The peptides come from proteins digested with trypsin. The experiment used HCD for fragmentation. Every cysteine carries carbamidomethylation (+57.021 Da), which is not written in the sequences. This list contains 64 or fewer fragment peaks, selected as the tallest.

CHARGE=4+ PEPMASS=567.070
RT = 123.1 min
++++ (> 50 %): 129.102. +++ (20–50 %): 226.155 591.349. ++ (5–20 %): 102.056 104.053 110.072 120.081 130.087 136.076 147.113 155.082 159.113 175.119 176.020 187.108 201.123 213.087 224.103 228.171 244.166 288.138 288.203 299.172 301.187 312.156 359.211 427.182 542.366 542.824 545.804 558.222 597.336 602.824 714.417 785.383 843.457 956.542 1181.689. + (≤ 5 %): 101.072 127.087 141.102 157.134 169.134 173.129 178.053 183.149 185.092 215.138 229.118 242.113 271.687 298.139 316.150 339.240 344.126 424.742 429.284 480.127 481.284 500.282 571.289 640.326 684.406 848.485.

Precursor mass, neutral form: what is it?
2264.251 Da, i.e. (m/z − 1.00728) × 4.

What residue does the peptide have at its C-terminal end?
Lysine (K).

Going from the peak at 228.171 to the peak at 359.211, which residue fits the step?
The interval measures 131.040 and matches methionine (M), residue mass 131.040.

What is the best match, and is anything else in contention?
VKMPDVDISVPKIEGDLKGPK 99%

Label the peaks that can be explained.
102.056 Imm-E
104.053 Imm-M
129.102 y1-H2O
130.087 y1-NH3
147.113 y1
226.155 y2-H2O
228.171 b2
244.166 y2
271.687 y5++
298.139 int DIS-H2O
301.187 y3
312.156 int PDV
316.150 int DIS
339.240 int PKI
344.126 int MPD
359.211 b3
427.182 int PDVD
429.284 y4
542.366 y5
542.824 y10++
571.289 b5
591.349 y11++
640.326 int PKIEGD
684.406 y13++
714.417 y7
785.383 b7
843.457 y8
956.542 y9
1181.689 y11

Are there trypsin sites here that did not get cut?
3 (after K2, K12 and K18).

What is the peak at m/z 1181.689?
Identity of m/z 1181.689: y11 - the last 11 residues (PKIEGDLKGPK), charge 1+.

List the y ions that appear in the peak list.
y1, y2, y3, y4, y5, y7, y8, y9, y10, y11 and y13.

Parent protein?
Neuroblast differentiation-associated protein AHNAK (AHNAK, Q09666), residues 5143 to 5163.